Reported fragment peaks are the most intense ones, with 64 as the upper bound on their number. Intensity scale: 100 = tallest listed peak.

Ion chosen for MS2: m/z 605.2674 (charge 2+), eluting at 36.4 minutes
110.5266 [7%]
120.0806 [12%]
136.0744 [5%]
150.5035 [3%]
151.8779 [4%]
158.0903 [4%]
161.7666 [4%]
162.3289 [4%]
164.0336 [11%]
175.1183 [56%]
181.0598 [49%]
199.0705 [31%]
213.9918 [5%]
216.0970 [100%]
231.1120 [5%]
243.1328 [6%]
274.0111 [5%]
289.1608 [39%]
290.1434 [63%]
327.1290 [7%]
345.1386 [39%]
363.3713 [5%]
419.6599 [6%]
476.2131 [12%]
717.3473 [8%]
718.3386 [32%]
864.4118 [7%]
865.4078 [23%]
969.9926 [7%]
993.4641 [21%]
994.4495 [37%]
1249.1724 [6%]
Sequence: SQEFLEADN[+0.9840]R
Confidence: high
Mods: deamidation on N9; Chemical formula: C50H76N14O21; Theoretical neutral mass: 1208.5309 Da; Precursor mass error: -8.8 ppm; Share of listed intensity explained: 68%; From protein: Coiled-coil domain-containing protein 146 (CCDC146, Q8IYE0); Species: Homo sapiens
Annotated peaks: 216.10 is b2, 290.14 is y2, 175.12 is y1, 345.14 is b3, 994.45 is y8, 718.34 is y6, 199.07 is b2-NH3, 865.41 is y7, 120.08 is immonium F, 476.21 is y4, 327.13 is b3-H2O, 243.13 is LE internal, 158.09 is y1-NH3

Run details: Species: Homo sapiens. Cleavage enzyme: trypsin. Fragmentation was done with HCD.